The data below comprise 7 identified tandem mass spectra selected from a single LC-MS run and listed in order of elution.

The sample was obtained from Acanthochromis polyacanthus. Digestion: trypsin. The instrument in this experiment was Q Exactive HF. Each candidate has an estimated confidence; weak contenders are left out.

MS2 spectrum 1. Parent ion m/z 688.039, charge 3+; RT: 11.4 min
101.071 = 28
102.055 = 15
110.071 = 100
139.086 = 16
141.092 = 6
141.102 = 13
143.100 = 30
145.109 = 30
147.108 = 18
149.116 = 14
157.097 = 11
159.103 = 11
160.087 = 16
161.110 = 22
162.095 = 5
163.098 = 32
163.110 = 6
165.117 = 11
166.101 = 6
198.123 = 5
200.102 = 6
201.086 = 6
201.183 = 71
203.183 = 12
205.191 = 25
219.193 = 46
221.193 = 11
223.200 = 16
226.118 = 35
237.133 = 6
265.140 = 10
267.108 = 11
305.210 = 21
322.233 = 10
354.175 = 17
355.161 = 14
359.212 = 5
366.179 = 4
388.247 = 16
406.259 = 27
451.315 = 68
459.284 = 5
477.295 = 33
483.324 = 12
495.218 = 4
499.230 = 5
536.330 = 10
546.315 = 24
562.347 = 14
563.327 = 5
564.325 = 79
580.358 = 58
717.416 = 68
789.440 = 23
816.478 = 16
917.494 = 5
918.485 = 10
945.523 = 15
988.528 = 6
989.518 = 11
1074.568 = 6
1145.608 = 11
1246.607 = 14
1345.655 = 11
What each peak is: 451.315 -> y1 +K(itraq8); 580.358 -> y2 +E; 717.416 -> y3 +H; 359.212 -> y3(2+); 816.478 -> y4 +V; 945.523 -> y5 +E; 1074.568 -> y6 +Q(deam); 1145.608 -> y7 +A; 406.259 -> b1 +(itraq8)-T; 477.295 -> b2 +A; 564.325 -> b3 +S; 789.440 -> b5 +PQ; 917.494 -> b6 +Q; 988.528 -> b7 +A; 1246.607 -> b9 +Q(deam)E; 562.347 -> y2-18; 563.327 -> y2-17; 459.284 -> b2-18; 546.315 -> b3-18; 536.330 -> a3; 198.123 -> PQ-28 internal; 200.102 -> QA internal; 201.086 -> AQ(deam) internal; 226.118 -> PQ internal; 237.133 -> VH internal; 267.108 -> HE internal; 354.175 -> PQQ internal; 495.218 -> Q(deam)EVH internal; 101.071 -> immonium Q; 102.055 -> immonium E; 110.071 -> immonium H; 305.210 -> intact tag
Top hit: (itraq8)-TASPQQAQ(deam)EVHEK(itraq8)
Match probability: 0.98
Organism: Acanthochromis polyacanthus

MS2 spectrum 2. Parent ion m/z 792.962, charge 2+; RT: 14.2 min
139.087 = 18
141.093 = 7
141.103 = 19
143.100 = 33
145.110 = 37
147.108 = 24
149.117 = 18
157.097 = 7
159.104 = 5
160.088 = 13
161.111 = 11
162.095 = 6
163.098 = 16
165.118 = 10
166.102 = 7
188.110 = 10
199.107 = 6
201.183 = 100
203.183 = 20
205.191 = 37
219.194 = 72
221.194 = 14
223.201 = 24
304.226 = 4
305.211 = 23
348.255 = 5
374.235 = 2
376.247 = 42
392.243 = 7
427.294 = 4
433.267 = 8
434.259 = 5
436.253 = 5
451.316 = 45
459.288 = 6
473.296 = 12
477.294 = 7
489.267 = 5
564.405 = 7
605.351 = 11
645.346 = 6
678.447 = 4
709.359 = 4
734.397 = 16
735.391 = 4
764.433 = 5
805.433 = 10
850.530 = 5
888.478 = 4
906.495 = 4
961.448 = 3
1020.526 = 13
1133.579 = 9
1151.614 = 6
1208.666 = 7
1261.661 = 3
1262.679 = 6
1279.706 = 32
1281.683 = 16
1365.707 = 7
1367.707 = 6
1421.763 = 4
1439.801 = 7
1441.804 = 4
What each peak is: 451.316 -> y1 +K(itraq8); 564.405 -> y2 +L; 678.447 -> y3 +N; 850.530 -> y5 +AT; 1208.666 -> y8 +TQE; 376.247 -> b1 +(itraq8)-A; 477.294 -> b2 +T; 605.351 -> b3 +Q; 734.397 -> b4 +E; 805.433 -> b5 +A; 906.495 -> b6 +T; 1020.526 -> b7 +N; 459.288 -> b2-18; 888.478 -> b6-18; 348.255 -> a1; 305.211 -> intact tag
Top hit: (itraq8)-ATQEATNLK(itraq8) isolated at M+1
Match probability: 0.99
Organism: Acanthochromis polyacanthus

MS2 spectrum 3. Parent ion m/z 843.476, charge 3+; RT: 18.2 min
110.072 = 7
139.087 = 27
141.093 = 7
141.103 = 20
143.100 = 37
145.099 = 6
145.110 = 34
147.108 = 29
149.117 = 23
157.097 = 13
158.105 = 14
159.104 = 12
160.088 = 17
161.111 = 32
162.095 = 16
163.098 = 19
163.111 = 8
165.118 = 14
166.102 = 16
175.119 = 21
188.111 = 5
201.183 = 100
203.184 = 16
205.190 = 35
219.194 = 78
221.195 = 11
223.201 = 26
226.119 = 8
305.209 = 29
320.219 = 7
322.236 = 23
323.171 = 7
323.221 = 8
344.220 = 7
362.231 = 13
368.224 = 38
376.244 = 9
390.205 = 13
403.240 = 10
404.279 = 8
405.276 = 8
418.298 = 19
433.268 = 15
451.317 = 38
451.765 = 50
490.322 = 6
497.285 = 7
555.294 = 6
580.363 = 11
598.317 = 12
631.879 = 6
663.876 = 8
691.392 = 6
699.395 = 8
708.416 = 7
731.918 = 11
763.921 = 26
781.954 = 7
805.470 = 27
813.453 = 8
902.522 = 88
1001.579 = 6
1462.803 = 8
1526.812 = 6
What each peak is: 451.317 -> y1 +K(itraq8); 580.363 -> y2 +E; 708.416 -> y3 +Q; 805.470 -> y4 +P; 403.240 -> y4(2+); 902.522 -> y5 +P; 451.765 -> y5(2+); 1001.579 -> y6 +V; 418.298 -> b1 +(itraq8)-L; 490.322 -> b3(2+) +K(itraq8)E; 663.876 -> b6(2+) +AM(ox)E; 699.395 -> b7(2+) +A; 1526.812 -> b8 +E; 763.921 -> b8(2+); 813.453 -> b9(2+) +V; 691.392 -> y3-17; 323.171 -> PPQ internal; 305.209 -> intact tag
Top hit: (itraq8)-LK(itraq8)EAM(ox)EAEVPPQEK(itraq8) isolated at M+1
Match probability: 0.99

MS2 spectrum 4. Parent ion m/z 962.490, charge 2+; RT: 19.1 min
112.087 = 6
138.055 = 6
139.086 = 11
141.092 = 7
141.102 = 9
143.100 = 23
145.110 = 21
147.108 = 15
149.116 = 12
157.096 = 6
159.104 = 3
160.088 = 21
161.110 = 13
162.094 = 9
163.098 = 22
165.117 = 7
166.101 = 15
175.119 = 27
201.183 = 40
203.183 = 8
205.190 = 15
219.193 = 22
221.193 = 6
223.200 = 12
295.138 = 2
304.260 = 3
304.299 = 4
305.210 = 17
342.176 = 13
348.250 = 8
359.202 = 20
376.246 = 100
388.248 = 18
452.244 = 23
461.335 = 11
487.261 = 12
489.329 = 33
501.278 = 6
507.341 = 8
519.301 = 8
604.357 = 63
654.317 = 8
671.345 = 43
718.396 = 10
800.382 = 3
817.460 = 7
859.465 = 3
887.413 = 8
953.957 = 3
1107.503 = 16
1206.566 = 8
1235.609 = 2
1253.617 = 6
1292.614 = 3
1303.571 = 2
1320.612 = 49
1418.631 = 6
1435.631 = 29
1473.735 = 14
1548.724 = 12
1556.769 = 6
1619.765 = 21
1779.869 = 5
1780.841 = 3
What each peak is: 175.119 -> y1 +R; 359.202 -> y3 +PS; 487.261 -> y4 +Q; 671.345 -> y6 +PS; 800.382 -> y7 +E; 887.413 -> y8 +S; 1107.503 -> y10 +GY; 1206.566 -> y11 +V; 1320.612 -> y12 +N; 1435.631 -> y13 +N(deam); 1548.724 -> y14 +L; 376.246 -> b1 +(itraq8)-A; 489.329 -> b2 +L; 604.357 -> b3 +N(deam); 718.396 -> b4 +N; 817.460 -> b5 +V; 1253.617 -> b9; 342.176 -> y3-17; 654.317 -> y6-17; 1303.571 -> y12-17; 1418.631 -> y13-17; 1235.609 -> b9-18; 348.250 -> a1; 461.335 -> a2; 953.957 -> prec-17(2+); 157.096 -> VG internal; 112.087 -> immonium R-17; 305.210 -> intact tag
Top hit: (itraq8)-ALN(deam)NVGYSEPSQPSR
Match probability: 0.99

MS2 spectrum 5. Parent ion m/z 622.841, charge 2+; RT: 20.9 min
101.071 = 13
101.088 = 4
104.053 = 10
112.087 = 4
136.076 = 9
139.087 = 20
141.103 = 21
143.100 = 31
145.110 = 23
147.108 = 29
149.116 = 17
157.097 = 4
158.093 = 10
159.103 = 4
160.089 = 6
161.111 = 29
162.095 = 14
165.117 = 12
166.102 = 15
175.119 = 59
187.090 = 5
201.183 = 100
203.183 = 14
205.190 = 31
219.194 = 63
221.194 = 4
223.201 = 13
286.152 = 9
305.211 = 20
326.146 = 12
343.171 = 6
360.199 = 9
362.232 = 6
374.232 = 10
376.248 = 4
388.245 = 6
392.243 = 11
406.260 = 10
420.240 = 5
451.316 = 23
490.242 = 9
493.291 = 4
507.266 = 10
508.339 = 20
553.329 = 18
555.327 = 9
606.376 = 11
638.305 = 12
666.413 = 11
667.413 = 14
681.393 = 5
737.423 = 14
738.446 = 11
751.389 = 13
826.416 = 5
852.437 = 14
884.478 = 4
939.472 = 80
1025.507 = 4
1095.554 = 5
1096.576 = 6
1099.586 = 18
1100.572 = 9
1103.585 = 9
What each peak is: 175.119 -> y1 +R; 360.199 -> y3 +GQ; 507.266 -> y4 +F; 638.305 -> y5 +M; 751.389 -> y6 +L; 852.437 -> y7 +T; 392.243 -> b1 +(itraq8)-S; 493.291 -> b2 +T; 606.376 -> b3 +L; 737.423 -> b4 +M; 884.478 -> b5 +F; 158.093 -> y1-17; 286.152 -> y2-17; 343.171 -> y3-17; 490.242 -> y4-17; 101.071 -> immonium Q; 104.053 -> immonium M; 112.087 -> immonium R-17; 305.211 -> intact tag
Top hit: (itraq8)-STLMFGQR isolated at M+1
Match probability: 0.99

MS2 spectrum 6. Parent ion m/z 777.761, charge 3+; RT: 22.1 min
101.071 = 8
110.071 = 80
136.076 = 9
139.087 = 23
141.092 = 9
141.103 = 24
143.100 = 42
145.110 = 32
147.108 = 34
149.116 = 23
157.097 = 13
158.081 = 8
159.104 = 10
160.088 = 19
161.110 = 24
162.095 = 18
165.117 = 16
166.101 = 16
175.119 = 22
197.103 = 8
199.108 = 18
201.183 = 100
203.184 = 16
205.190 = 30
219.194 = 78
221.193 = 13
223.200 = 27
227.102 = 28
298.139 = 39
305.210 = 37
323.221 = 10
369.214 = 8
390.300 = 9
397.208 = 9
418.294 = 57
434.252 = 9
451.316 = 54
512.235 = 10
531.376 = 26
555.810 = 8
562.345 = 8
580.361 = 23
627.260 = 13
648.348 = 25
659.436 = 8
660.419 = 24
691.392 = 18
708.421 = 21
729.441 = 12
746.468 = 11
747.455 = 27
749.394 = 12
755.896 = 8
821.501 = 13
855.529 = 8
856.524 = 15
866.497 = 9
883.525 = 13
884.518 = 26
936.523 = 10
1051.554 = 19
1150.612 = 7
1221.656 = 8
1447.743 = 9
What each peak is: 451.316 -> y1 +K(itraq8); 580.361 -> y2 +E; 708.421 -> y3 +Q; 821.501 -> y4 +I; 936.523 -> y5 +D; 1051.554 -> y6 +D; 1150.612 -> y7 +V; 1221.656 -> y8 +A; 1447.743 -> y10 +PE; 418.294 -> b1 +(itraq8)-L; 531.376 -> b2 +I; 660.419 -> b3 +Q(deam); 747.455 -> b4 +S; 884.518 -> b5 +H; 555.810 -> b7(2+) +PE; 755.896 -> b11(2+); 562.345 -> y2-18; 691.392 -> y3-17; 729.441 -> b4-18; 866.497 -> b5-18; 434.252 -> b5-17(2+); 390.300 -> a1; 298.139 -> PEA internal; 397.208 -> PEAV internal; 512.235 -> PEAVD internal; 627.260 -> PEAVDD internal; 101.071 -> immonium Q; 110.071 -> immonium H; 305.210 -> intact tag
Top hit: (itraq8)-LIQ(deam)SHPEAVDDIQEK(itraq8)
Match probability: 0.95
Organism: Acanthochromis polyacanthus

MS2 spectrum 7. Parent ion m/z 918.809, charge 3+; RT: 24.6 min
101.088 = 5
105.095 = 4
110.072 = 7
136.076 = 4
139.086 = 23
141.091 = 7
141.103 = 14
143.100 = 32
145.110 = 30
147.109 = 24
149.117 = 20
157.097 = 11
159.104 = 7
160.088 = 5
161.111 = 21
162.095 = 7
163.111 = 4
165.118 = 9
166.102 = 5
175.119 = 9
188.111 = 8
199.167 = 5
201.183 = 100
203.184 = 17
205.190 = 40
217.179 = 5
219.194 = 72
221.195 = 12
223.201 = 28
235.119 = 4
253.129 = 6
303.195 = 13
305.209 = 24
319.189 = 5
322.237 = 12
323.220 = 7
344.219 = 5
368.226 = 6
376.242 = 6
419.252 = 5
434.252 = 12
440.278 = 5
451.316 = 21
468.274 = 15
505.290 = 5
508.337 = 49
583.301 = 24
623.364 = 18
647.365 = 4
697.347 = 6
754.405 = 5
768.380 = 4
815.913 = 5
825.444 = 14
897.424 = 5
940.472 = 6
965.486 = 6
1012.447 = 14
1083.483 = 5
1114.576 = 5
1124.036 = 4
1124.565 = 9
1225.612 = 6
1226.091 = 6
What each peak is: 451.316 -> y1 +K(itraq8); 508.337 -> y2 +G; 623.364 -> y3 +N(deam); 754.405 -> y4 +M; 825.444 -> y5 +A; 940.472 -> y6 +D; 468.274 -> b1 +(itraq8)-Y; 583.301 -> b2 +D; 697.347 -> b3 +N; 768.380 -> b4 +A; 897.424 -> b5 +E; 1012.447 -> b6 +D; 1083.483 -> b7 +A; 815.913 -> b9(2+) +K(itraq8)D; 965.486 -> b12(2+) +ALD; 1124.036 -> b15(2+) +AMN(deam); 440.278 -> a1; 136.076 -> immonium Y; 305.209 -> intact tag
Top hit: (itraq8)-YDNAEDAK(itraq8)DALDAMN(deam)GK(itraq8)
Match probability: 0.99